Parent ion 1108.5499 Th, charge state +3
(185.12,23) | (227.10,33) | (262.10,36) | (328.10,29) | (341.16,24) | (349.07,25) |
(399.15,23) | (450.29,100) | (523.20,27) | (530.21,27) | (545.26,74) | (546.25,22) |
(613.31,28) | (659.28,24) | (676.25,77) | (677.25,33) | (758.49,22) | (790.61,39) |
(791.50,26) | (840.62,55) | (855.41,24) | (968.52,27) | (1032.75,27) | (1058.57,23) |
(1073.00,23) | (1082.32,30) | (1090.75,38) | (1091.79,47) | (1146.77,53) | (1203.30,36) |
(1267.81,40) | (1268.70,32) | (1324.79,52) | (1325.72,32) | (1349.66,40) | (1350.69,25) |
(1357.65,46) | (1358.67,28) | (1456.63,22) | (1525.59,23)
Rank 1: unidentified
Measured neutral mass: 3322.628 Da

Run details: The sample was sourced from Homo sapiens. For these measurements the instrument was Orbitrap Fusion. Low-resolution MS/MS; allow 0.5 m/z on fragment masses.